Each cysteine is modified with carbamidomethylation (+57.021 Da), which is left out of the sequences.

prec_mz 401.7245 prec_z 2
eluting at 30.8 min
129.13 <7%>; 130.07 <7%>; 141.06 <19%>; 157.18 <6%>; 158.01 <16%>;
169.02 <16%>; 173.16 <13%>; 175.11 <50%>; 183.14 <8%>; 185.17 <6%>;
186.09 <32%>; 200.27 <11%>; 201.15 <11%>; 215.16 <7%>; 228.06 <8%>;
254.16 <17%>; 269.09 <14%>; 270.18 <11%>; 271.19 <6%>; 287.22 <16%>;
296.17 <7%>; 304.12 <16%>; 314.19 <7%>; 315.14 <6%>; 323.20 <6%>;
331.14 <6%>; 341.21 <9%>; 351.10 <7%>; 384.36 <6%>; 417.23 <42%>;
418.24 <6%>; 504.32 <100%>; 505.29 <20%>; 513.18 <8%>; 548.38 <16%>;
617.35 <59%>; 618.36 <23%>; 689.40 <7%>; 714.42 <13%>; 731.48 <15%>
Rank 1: ANLSIER (prob. 0.99)
Explained intensity: 65%; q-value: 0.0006
Peak labels:
175.11 → y1
304.12 → y2
417.23 → y3
504.32 → y4
617.35 → y5
731.48 → y6
186.09 → b2
157.18 → y1-H2O
287.22 → y2-NH3
714.42 → y6-NH3
169.02 → b2-NH3
158.01 → a2 or y1-NH3
418.24 → y3 M+1
505.29 → y4 M+1
618.36 → y5 M+1

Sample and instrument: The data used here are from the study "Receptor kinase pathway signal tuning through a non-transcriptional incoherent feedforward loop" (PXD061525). This one is from Arabidopsis thaliana. Conditions of this sample: treatment: CLE45 peptide; material: roots; dose: 20 nM; time: 3 h treatment; extract: anti-GFP immunoprecipitate, gel lane 15-250 kDa. Proteolytic enzyme: trypsin. MS instrument: Orbitrap Fusion. Fragment m/z values are accurate only to about 0.5.